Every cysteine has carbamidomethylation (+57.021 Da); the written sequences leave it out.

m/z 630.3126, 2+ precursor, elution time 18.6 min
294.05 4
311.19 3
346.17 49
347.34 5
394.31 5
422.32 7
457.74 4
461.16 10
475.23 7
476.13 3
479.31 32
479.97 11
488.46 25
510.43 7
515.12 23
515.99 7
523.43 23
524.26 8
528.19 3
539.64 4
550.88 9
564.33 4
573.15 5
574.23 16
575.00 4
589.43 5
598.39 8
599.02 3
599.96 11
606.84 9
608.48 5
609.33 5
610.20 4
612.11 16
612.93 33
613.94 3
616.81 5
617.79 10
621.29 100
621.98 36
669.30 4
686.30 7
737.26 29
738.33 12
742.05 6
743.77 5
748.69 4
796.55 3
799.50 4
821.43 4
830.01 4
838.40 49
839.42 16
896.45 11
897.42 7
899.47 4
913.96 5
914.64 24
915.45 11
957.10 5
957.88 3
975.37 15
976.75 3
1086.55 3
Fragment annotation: y3 at 346.17; a5 at 394.31; b5 at 422.32; y4 at 461.16; y8-H2O^2+ at 479.31; y8^2+ at 488.46; b6 at 523.43; b6 13C at 524.26; y5 at 574.23; p-H2O^2+ at 621.29; b7 at 686.30; y6 at 737.26; y6 13C at 738.33; b8 at 799.50; y7-NH3 at 821.43; y7 at 838.40; y7 13C at 839.42; b9-H2O at 896.45; b9-H2O 13C at 897.42; b9 at 914.64; b9 13C at 915.45; y8 at 975.37
Possible identities:
#1 GGVAHTYIDGNR (99%)
Modified residues: none
Calculated mass: 1258.6054 Da
Matched intensity: 60%
From protein: Trans sialidase, putative (Tb05.29K2.440, Q57VW9)
Position in protein: 605-616
Organism: Trypanosoma brucei
Neutral mass: 1258.611 Da

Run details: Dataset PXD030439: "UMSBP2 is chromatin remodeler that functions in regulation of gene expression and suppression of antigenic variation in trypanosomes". In terms of species, the sample is from Trypanosoma brucei. Recorded for this sample: material: cell lysate; treatment: affinity pull-down with TbUMSBP2 bait; extract: high-salt eluate, SDS-PAGE gel band, tryptic digest. Peptides were generated by digestion with trypsin. Precursors were fragmented using CID; instrument: LTQ Orbitrap. Fragments were measured at unit resolution, so match them within 0.5 m/z.